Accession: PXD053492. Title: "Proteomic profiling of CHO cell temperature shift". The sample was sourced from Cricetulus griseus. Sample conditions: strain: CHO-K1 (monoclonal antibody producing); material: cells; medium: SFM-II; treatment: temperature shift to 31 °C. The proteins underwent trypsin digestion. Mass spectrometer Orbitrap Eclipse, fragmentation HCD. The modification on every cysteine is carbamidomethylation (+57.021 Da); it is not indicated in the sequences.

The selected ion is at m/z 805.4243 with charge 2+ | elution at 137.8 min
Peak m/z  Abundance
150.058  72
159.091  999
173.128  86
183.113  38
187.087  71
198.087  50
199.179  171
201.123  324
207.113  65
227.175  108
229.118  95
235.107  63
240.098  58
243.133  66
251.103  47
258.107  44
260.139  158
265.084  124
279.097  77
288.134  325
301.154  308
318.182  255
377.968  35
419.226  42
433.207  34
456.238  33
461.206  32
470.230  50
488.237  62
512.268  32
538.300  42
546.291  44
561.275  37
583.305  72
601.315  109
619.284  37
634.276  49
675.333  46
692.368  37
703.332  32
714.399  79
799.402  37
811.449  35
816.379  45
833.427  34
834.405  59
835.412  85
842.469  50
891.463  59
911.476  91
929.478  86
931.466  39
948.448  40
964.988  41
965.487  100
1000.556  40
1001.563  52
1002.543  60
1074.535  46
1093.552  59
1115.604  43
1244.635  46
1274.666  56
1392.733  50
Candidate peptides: {"LLSSEALQSYVTWL": "99%"}
Molecular formula: C75H116N16O23 | Calculated mass: 1608.8399 Da | Bonds covered: 7 of 13 | Organism: Cricetulus griseus | Termini: one end was not made by the enzyme
Peak labels:
| m/z | ion |
|---|---|
| 159.091 | W immonium |
| 199.179 | a2 |
| 227.175 | b2 |
| 318.182 | y2 |
| 419.226 | y3 |
| 512.268 | b5-H2O |
| 583.305 | b6-H2O |
| 601.315 | b6 |
| 714.399 | b7 |
| 842.469 | b8 |
| 911.476 | b9-H2O |
| 929.478 | b9 |
| 1074.535 | b10-H2O |
| 1274.666 | b12-H2O |